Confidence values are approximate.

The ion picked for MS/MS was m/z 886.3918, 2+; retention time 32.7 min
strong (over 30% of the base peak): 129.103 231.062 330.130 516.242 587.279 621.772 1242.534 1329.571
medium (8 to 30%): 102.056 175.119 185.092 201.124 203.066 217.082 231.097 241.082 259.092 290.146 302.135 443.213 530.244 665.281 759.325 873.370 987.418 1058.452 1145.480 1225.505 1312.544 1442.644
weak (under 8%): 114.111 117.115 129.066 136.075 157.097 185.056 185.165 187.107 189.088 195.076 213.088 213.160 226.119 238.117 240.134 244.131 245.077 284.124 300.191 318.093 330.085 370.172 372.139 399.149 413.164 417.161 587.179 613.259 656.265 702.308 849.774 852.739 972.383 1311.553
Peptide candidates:
#1 DDVISPSANNGDAPEDR (prob. 0.99)
Modified residues: none
Monoisotopic mass: 1770.7656 Da
Intensity explained: 82%
Bond coverage: 14 of 16
Source protein: Cleavage and polyadenylation specificity factor subunit 6 (CPSF6, Q16630)
Protein positions: 34-50
Organism: Homo sapiens
Residues whose order the peaks leave open: P14-E15
Peak identities: 330.13 [b3] | 1242.53 [y12] | 587.28 [y5] | 1329.57 [y13] | 231.06 [b2] | 516.24 [y4] | 621.77 [y12²⁺] | 175.12 [y1] | 302.14 [a3] | 987.42 [y9] | 1145.48 [y11] | 102.06 [imm(E)] | 1058.45 [y10] | 201.12 [internal IS] | 443.21 [b4] | 290.15 [y2] | 1225.51 [y12-NH3] | 530.24 [b5] | 759.33 [y7] | 873.37 [y8] | 1442.64 [y14] | 1312.54 [y13-NH3] | 185.09 [internal SP] | 203.07 [a2] | 665.28 [y13²⁺] | 217.08 [internal ED-CO] | 157.10 [internal SP-CO] | 284.12 [internal DAP] | 613.26 [y12-NH3²⁺] | 413.16 [internal DAPE] | 300.19 [internal VIS] | 185.17 [internal VI-CO] | 702.31 [y6] | 1311.55 [y13-H2O] | 213.16 [internal VI] | 245.08 [internal ED] | 370.17 [internal PSAN]

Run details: Origin (species): Homo sapiens. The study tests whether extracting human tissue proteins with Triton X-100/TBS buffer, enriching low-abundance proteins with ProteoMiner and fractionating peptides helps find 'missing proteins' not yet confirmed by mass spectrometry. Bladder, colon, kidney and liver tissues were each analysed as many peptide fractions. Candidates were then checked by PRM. Fragmented by HCD.